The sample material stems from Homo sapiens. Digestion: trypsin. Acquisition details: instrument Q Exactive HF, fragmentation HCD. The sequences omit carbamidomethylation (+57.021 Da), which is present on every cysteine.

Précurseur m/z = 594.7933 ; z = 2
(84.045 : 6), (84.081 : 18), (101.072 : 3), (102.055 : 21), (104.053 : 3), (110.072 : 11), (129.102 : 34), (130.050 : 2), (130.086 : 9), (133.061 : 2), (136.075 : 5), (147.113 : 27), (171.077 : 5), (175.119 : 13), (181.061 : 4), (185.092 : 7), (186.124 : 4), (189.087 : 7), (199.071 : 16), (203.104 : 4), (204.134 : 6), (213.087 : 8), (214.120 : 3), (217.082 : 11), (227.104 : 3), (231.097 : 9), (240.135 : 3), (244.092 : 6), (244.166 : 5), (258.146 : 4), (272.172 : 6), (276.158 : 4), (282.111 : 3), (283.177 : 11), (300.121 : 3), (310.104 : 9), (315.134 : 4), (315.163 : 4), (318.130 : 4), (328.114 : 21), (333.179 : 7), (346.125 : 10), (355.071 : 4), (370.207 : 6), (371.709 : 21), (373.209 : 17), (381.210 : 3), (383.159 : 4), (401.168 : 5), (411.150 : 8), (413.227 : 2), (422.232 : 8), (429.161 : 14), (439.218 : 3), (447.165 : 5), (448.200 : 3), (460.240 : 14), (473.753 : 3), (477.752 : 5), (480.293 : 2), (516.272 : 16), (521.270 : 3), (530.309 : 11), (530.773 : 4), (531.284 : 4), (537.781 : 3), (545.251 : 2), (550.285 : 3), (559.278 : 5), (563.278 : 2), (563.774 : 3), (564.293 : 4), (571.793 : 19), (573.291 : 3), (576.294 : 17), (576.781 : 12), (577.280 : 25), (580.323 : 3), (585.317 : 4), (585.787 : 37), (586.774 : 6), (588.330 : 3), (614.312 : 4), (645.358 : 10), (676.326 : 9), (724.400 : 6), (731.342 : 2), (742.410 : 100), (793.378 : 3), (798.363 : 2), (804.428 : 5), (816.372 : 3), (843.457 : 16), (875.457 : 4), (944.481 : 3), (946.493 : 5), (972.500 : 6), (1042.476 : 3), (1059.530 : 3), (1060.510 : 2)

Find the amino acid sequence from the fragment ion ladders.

A precursor at m/z 594.7933 with charge 2+ means a neutral mass of 1187.572 Da.

We read the y series from the C-terminus, starting from water plus a proton (19.018):
y1 147.113: +128.095 = K
y2 276.158: +129.045 = E
y3 373.209: +97.051 = P
y4 460.240: +87.031 = S
y5 588.330: +128.090 = K
y6 645.358: +57.028 = G
y7 742.410: +97.052 = P
y8 843.457: +101.047 = T
y9 972.500: +129.043 = E
y10 1059.530: +87.030 = S
From the last y ion to the intact peptide (MH+): 129.05 = E

b ladder (N-terminus first), start = proton (1.007):
b2 217.082: +216.075 = a gap (could be D + T, or E + S, in either order)
b3 346.125: +129.043 = E
b? 816.372: +470.247 = residues left unassigned
b? 1042.476: +226.104 = a gap (could be E + P, in either order)
End of the b ladder to MH+ - H2O: 128.09 = K

Spectrum assigned to ESETPGKSPEK (calc. 1187.567 Da).

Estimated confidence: near certain
Peak annotations: 84.045 -> Imm-E-H2O, 84.081 -> Imm-K-NH3, 102.055 -> a1, 129.102 -> y1-H2O, 130.086 -> y1-NH3, 147.113 -> y1, 185.092 -> SP internal, 186.124 -> GK internal, 189.087 -> a2, 199.071 -> b2-H2O, 203.104 -> ET-CO internal, 213.087 -> ET-H2O internal, 217.082 -> b2, 227.104 -> PE internal, 231.097 -> ET internal, 258.146 -> y2-H2O, 276.158 -> y2, 283.177 -> PGK internal, 318.130 -> a3, 328.114 -> b3-H2O, 346.125 -> b3, 370.207 -> PGKS internal, 371.709 -> y7^2, 373.209 -> y3, 413.227 -> y8-H2O^2, 422.232 -> y8^2, 429.161 -> b4-H2O, 460.240 -> y4, 477.752 -> y9-H2O^2, 521.270 -> y10-H2O^2, 585.787 -> precursor-H2O^2, 588.330 -> y5, 645.358 -> y6, 724.400 -> y7-H2O, 742.410 -> y7, 798.363 -> b8-H2O, 816.372 -> b8, 843.457 -> y8, 972.500 -> y9, 1042.476 -> b10, 1059.530 -> y10